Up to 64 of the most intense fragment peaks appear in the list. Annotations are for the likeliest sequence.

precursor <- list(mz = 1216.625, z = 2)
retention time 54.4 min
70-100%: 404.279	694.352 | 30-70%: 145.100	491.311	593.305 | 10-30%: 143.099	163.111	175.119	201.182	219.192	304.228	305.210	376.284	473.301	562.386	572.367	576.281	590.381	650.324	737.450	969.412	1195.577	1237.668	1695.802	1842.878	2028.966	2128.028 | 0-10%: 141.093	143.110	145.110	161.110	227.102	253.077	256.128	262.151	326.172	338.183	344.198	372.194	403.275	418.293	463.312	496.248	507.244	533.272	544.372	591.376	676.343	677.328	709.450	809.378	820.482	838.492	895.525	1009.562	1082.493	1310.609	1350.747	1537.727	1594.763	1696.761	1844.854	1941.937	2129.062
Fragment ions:
m/z 175.119: y1 +R
m/z 338.183: y2 +Y
m/z 496.248: y4 +GT
m/z 593.305: y5 +P
m/z 694.352: y6 +T
m/z 809.378: y7 +D
m/z 969.412: y8 +C(cam)
m/z 1082.493: y9 +I
m/z 1195.577: y10 +L
m/z 1310.609: y11 +D
m/z 1537.727: y13 +NL
m/z 1594.763: y14 +G
m/z 1695.802: y15 +T
m/z 1842.878: y16 +F
m/z 1941.937: y17 +V
m/z 2028.966: y18 +S
m/z 404.279: b1 +(itraq8)-V
m/z 491.311: b2 +S
m/z 590.381: b3 +V
m/z 737.450: b4 +F
m/z 838.492: b5 +T
m/z 895.525: b6 +G
m/z 1009.562: b7 +N
m/z 1237.668: b9 +LD
m/z 1350.747: b10 +L
m/z 576.281: y5-NH3
m/z 676.343: y6-H2O
m/z 677.328: y6-NH3
m/z 473.301: b2-H2O
m/z 572.367: b3-H2O
m/z 820.482: b5-H2O
m/z 376.284: a1
m/z 463.312: a2
m/z 562.386: a3
m/z 709.450: a4
m/z 256.128: internal TPG
m/z 305.210: intact tag
First choice: (itraq8)-VSVFTGNLDLIC(cam)DTPGTYR
Assignment confidence: 99%
Mods: an iTRAQ 8-plex tag on the N-terminus and carbamidomethylation on C12
Explained intensity: 71%
Cleavages seen: 17 of 18
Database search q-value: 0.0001
Protein: Carboxypeptidase (C7M84_002022, A0A423TS39)
Neutral mass: 2431.235 Da
Termini: one end was not made by the enzyme

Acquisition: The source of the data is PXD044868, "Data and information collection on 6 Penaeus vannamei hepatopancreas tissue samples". The specimen is from Penaeus vannamei. The protease here was trypsin. Mass spectrometer: Q Exactive HF.